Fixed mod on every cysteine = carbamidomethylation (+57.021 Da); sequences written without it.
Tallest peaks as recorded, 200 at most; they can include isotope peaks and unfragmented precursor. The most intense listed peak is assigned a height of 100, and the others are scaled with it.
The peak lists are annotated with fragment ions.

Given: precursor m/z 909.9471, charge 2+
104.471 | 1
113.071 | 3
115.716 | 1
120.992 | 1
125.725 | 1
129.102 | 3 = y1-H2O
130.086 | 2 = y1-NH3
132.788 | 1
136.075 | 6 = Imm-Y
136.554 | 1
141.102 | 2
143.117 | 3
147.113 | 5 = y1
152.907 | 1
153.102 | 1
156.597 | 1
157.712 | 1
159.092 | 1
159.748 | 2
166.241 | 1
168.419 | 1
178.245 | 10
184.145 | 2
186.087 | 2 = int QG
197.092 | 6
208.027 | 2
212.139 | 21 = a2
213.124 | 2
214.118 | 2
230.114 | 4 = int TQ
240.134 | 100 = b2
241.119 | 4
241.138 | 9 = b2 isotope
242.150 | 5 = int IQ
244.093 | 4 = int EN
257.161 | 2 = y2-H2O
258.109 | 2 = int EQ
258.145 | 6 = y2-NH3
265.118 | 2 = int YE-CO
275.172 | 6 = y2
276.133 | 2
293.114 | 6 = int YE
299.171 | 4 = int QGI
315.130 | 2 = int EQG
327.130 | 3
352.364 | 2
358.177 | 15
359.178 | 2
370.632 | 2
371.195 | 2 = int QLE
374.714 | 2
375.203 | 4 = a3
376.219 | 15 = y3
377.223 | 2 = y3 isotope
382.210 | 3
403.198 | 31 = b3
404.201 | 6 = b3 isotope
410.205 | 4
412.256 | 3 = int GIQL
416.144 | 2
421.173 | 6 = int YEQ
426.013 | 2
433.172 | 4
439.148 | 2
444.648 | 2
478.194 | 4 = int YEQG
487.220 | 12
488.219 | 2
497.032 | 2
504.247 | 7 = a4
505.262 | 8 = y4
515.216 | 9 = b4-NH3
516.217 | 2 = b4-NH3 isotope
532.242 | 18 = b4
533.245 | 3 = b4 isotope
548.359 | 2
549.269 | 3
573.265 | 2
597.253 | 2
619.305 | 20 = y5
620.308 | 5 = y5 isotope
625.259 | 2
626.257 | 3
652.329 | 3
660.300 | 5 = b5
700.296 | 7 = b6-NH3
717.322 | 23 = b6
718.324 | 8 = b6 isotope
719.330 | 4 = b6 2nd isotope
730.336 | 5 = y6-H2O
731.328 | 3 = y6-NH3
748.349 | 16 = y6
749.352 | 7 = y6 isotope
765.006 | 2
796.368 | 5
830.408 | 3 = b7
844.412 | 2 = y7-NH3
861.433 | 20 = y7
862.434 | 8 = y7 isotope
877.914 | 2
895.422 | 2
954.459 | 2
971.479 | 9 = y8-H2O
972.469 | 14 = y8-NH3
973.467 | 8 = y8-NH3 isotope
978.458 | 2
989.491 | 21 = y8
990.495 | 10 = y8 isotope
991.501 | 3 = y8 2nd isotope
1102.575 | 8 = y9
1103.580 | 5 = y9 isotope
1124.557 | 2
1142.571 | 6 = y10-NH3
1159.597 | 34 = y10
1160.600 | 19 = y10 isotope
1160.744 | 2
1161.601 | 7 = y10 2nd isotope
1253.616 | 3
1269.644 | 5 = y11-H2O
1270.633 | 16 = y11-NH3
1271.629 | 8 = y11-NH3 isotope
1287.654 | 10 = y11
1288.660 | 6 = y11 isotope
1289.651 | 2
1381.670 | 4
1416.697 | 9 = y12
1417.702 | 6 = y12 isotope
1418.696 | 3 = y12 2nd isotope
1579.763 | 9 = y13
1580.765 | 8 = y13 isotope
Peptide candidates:
- [Delta:H(2)C(2)]-VNYEQGIQLENETQK	probable
PTMs: an acetaldehyde adduct on the N-terminus
Precursor error: +0.0 ppm
Backbone bonds with an ion: 13 of 14
Neutral mass: 1817.880 Da
Order not shown by the fragments: V1-N2

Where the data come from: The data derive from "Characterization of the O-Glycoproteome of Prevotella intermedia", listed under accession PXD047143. Material from Prevotella intermedia ATCC 25611 = DSM 20706 was analysed. Experimental condition: strain: ATCC 25611. Cleaved with trypsin. Acquired on Orbitrap Fusion Lumos.